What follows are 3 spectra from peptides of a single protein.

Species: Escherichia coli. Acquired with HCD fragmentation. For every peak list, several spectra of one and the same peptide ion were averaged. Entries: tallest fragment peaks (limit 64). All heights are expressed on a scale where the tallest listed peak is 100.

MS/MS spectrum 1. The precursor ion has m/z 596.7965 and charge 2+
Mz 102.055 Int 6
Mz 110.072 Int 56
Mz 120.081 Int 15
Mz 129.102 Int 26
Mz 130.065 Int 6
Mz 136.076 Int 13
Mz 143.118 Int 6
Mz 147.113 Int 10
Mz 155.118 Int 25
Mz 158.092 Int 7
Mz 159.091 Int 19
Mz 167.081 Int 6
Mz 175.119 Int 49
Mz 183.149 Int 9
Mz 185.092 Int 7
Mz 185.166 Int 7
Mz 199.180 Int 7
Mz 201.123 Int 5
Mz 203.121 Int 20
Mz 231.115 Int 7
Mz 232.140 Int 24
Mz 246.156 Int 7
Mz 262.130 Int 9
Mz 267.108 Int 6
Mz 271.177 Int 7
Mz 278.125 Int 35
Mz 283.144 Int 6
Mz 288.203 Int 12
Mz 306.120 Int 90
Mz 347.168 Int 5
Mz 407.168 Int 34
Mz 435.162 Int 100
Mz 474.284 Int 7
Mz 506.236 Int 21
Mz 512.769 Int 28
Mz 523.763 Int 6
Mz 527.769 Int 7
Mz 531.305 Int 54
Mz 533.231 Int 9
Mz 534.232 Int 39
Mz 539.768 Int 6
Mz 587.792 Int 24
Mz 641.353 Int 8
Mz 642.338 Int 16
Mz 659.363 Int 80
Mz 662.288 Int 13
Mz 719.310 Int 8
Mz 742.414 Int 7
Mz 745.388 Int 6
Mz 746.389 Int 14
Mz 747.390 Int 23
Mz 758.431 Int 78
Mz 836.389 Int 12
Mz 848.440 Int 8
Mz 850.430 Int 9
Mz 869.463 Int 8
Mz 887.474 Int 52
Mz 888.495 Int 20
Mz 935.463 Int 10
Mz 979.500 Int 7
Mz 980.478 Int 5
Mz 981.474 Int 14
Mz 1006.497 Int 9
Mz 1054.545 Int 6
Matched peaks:
y1+ 175.119
y2+ 288.203
y3+ 474.284
y4+ 531.305
y5+ 659.363
y6+ 758.431
y7+ 887.474
y8++ 512.769
b3+ 306.120
b4+ 435.162
b5+ 534.232
b6+ 662.288
b7+ 719.310
y1-NH3+ 158.092
y2-NH3+ 271.177
y5-NH3+ 642.338
y7-H2O+ 869.463
a3+ 278.125
a4+ 407.168
a5+ 506.236
parent-H2O++ 587.792
internal-HE 267.108
immonium E 102.055
immonium H 110.072
immonium W 159.091
Putative IDs:
* Q[Gln->pyro-Glu]GHEVQGWLR (confident, 99%)

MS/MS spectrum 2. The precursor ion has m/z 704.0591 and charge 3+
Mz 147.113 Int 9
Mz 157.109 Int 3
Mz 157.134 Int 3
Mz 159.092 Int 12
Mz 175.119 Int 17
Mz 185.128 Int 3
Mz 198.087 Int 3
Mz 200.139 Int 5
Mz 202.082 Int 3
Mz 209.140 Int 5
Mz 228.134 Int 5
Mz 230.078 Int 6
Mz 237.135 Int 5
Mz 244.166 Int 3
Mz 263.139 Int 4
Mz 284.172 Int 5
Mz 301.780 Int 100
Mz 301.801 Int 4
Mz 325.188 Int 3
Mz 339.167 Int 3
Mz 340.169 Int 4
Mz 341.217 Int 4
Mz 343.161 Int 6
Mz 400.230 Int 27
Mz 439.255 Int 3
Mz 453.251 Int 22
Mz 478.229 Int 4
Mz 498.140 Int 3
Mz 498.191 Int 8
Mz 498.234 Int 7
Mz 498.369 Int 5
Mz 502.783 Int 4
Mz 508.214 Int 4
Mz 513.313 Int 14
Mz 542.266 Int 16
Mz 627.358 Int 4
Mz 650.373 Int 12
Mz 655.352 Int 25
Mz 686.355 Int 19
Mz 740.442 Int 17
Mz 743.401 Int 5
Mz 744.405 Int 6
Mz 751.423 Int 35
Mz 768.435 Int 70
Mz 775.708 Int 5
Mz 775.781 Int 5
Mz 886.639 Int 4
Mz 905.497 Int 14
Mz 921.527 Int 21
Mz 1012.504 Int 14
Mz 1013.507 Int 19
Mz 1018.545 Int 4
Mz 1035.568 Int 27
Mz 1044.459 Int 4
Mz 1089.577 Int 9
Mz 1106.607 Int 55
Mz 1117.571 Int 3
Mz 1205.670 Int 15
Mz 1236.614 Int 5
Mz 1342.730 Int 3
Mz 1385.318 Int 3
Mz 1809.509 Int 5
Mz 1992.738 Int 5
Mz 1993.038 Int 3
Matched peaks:
y1+ 175.119
y4+ 400.230
y5+ 513.313
y6+ 650.373
y7+ 751.423
y9+ 921.527
y10+ 1035.568
y11+ 1106.607
y12+ 1205.670
y13+ 1342.730
b5+ 542.266
b6+ 655.352
b7+ 768.435
b8+ 905.497
b8++ 453.251
b9++ 502.783
y1-H2O+ 157.109
y10-NH3+ 1018.545
y11-NH3+ 1089.577
a6+ 627.358
a7+ 740.442
internal-HV-CO 209.140
internal-HV 237.135
Putative IDs:
* RDGNVIIHVANGITHIGPAR (confident, 99%)

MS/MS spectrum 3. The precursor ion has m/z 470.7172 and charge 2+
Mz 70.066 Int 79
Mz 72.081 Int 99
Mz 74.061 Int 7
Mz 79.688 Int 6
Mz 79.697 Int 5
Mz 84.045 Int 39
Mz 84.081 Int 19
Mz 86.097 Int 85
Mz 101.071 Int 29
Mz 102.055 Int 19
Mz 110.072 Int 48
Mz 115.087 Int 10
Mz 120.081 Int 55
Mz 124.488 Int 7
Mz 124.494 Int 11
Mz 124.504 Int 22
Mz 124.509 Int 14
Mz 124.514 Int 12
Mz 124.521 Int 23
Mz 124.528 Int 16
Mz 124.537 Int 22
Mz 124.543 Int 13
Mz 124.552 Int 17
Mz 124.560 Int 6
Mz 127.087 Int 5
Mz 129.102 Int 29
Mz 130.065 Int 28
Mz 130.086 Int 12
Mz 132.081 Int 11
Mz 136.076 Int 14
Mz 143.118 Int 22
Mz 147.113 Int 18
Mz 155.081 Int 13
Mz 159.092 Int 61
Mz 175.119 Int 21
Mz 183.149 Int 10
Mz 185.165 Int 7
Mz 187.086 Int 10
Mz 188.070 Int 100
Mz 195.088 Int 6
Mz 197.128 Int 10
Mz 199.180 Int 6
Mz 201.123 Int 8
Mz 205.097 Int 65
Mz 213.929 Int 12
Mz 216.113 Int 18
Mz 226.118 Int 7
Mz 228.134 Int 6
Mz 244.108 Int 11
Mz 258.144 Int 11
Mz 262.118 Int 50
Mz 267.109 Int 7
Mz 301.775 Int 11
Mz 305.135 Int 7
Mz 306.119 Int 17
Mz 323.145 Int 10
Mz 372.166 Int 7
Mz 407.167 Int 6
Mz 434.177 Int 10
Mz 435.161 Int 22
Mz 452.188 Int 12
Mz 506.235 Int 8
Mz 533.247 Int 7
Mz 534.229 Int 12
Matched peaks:
y1+ 205.097
y2+ 262.118
b3+ 323.145
b4+ 452.188
y1-H2O+ 187.086
y2-H2O+ 244.108
y3-H2O+ 372.166
b3-H2O+ 305.135
b3-NH3+ 306.119
b4-H2O+ 434.177
b4-NH3+ 435.161
b5-H2O+ 533.247
b5-NH3+ 534.229
a1+ 101.071
immonium V 72.081
immonium E-H2O 84.045
immonium E 102.055
immonium H 110.072
immonium W 159.092
Putative IDs:
* QGHEVQGW (confident, 99%)

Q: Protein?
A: 2-dehydropantoate 2-reductase (panE, P0A9J4).

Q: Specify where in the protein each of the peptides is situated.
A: QGHEVQGW (22-29), QGHEVQGWLR (22-31), RDGNVIIHVANGITHIGPAR (124-143).

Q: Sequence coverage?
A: 10% (30 of 303 residues).